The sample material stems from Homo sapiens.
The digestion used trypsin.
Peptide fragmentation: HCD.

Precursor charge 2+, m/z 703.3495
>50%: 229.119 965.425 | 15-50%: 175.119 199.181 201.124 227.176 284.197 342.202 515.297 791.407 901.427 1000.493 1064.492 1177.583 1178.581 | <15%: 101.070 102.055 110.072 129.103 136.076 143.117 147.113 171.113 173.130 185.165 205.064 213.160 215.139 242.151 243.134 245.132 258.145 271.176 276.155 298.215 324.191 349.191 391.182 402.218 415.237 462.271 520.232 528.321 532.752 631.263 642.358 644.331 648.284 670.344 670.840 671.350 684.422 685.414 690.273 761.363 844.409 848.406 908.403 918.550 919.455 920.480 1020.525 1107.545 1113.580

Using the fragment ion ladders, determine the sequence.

Precursor m/z 703.3495, charge 2+, neutral mass 1404.684 Da.

The y ladder begins at 19.018 (water plus a proton) and is read from the C-terminus:
y1 147.113: +128.095 = K
y2 276.155: +129.042 = E
y3 391.182: +115.027 = D
y5 648.284: +257.102 = possibly A + W, or C(+57.02) + P, or E + Q
y6 761.363: +113.079 = L/I
y7 908.403: +147.040 = M(+15.99)
y8 965.425: +57.022 = G
y9 1064.492: +99.067 = V
y10 1177.583: +113.091 = L/I
Step from the last y ion to MH+: 228.11 = possibly D + L/I, or E + V, or M + P

b ladder, starting at 1.007 for a proton, read from the N-terminus:
b2 229.119: +228.112 = possibly D + L/I, or E + V, or M + P
b3 342.202: +113.083 = L/I

These singly charged ions give only part of the sequence: <228.112>LVGM[Oxidation]L<257.102>DEK. Any L could be I.

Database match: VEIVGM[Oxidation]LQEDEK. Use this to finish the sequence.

228.112 = VE (calculated 228.111)
257.102 = QE (calculated 257.101)
The peptide's calculated mass is 1404.681 Da.

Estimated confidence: 99%
Peaks accounted for: 101.070 = Imm-Q, 102.055 = Imm-E, 129.103 = y1-H2O, 147.113 = y1, 185.165 = int(IV-CO), 201.124 = a2, 205.064 = int(GM[Oxidation]), 213.160 = int(IV), 215.139 = int(EI-CO), 229.119 = b2, 242.151 = int(LQ), 243.134 = int(EI), 258.145 = y2-H2O, 276.155 = y2, 324.191 = b3-H2O, 342.202 = b3, 391.182 = y3, 532.752 = y9^2, 631.263 = y5-NH3, 648.284 = y5, 671.350 = precursor-CH4SO^2, 761.363 = y6, 844.409 = y7-CH4SO, 901.427 = y8-CH4SO, 908.403 = y7, 965.425 = y8, 1000.493 = y9-CH4SO, 1064.492 = y9, 1113.580 = y10-CH4SO, 1177.583 = y10, 1178.581 = y10 iso1